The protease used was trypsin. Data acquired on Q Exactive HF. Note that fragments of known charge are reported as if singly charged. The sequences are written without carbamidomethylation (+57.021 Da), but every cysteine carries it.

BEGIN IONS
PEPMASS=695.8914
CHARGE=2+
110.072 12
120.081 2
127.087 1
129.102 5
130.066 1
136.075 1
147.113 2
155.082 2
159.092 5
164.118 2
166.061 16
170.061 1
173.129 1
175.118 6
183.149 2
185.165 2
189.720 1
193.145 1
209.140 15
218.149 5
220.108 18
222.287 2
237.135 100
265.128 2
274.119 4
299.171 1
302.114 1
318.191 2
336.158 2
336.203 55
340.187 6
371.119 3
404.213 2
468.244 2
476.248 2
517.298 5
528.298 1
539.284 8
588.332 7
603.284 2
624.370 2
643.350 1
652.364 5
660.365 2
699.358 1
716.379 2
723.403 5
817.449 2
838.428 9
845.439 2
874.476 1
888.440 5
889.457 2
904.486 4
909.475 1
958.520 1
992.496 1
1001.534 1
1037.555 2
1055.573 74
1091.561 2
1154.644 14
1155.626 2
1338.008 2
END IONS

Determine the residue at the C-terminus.
Lysine (K).

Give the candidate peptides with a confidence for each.
VHVPLEQALADAK
Probability: 0.99

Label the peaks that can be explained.
110.072 Imm-H; 129.102 y(1)-H2O; 147.113 y(1); 209.140 a(2); 218.149 y(2); 237.135 b(2); 318.191 b(3)-H2O; 336.203 b(3); 340.187 PLE internal; 404.213 y(4); 468.244 PLEQ internal; 517.298 y(5); 539.284 PLEQA internal; 588.332 y(6); 652.364 PLEQAL internal; 699.358 y(7)-NH3; 845.439 y(8); 874.476 b(8); 958.520 y(9); 1037.555 y(10)-H2O; 1055.573 y(10); 1154.644 y(11); 1155.626 b(11)-H2O

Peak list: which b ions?
b2, b3 and b8.

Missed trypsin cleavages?
No missed sites.